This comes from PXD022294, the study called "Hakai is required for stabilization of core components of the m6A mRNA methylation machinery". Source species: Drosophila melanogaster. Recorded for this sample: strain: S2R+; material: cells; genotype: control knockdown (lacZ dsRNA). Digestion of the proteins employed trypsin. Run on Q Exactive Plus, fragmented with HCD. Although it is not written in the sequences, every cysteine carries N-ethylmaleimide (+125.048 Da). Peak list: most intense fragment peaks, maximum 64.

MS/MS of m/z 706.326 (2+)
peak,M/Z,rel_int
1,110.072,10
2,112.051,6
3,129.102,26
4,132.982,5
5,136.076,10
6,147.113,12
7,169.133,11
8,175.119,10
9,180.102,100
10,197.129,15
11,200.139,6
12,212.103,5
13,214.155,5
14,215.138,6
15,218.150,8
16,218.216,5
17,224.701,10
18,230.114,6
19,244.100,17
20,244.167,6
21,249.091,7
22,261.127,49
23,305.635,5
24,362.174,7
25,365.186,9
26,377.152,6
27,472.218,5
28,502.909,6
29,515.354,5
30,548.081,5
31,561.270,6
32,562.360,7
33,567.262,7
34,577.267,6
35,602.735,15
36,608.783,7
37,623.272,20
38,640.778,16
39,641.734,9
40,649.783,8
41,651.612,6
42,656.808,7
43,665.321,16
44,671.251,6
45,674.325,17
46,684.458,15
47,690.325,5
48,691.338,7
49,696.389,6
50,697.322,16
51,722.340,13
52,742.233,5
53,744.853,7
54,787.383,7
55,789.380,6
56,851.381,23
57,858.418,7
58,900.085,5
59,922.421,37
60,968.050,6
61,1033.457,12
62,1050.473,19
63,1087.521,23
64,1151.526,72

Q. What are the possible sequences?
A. IM[+15.9949]TQAEVEEM[+15.9949]AK
P(correct): 99%

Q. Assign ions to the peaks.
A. [(1151.526, "y10"), (261.127, "b2"), (922.421, "y8"), (129.102, "y1-H2O"), (1087.521, "y10-CH4SO"), (851.381, "y7"), (623.272, "y5"), (1050.473, "y9"), (674.325, "prec-CH4SO(2+)"), (640.778, "y11-H2O(2+)"), (697.322, "prec-H2O(2+)"), (197.129, "b2-CH4SO"), (722.340, "y6"), (147.113, "y1"), (1033.457, "y9-NH3"), (365.186, "y3"), (218.150, "y2"), (649.783, "y11(2+)"), (362.174, "b3"), (787.383, "y7-CH4SO"), (567.262, "y10-H2O(2+)"), (249.091, "internal M[+15.9949]T"), (858.418, "y8-CH4SO"), (230.114, "internal TQ"), (200.139, "y2-H2O"), (789.380, "b7"), (561.270, "b5"), (377.152, "internal M[+15.9949]TQ"), (212.103, "internal TQ-H2O"), (472.218, "b4-H2O")]